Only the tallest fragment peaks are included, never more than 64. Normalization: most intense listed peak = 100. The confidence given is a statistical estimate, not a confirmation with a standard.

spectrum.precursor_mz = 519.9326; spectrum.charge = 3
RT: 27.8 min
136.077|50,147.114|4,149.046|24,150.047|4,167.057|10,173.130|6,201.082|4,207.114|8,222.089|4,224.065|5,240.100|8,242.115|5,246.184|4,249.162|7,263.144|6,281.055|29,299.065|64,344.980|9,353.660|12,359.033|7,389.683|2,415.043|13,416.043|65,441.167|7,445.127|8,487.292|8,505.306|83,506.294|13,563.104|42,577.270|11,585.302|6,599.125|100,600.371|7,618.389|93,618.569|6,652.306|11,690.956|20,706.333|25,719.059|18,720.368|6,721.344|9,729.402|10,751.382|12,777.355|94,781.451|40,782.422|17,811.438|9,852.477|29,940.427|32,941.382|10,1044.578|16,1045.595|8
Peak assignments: {"y1": 147.114, "y2": 246.184, "y5": 505.306, "y6": 618.389, "y7": 781.451, "y8": 852.477, "b5": 577.270, "b6(2+)": 353.660, "b7": 777.355, "b8": 940.427, "y5-18": 487.292, "y6-18": 600.371, "imm. Y": 136.077}
What it could be:
  M[Oxidation]KETAEAYLGTTVK | 99%
Modified residues: oxidation on M1
Mass error: +0.2 ppm
Explained intensity: 43%
Backbone bonds with an ion: 7 of 13
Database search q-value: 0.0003
From protein: Heat shock protein 68 (Hsp68, O97125)
Precursor neutral mass: 1556.776 Da

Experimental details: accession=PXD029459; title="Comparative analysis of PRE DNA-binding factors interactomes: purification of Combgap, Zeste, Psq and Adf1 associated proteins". The analysed material came from Drosophila melanogaster. The sample: strain: S2 cells; material: nuclear extract; extract: immunoprecipitation eluate. Enzyme: trypsin. Instrument used: Orbitrap Fusion Lumos.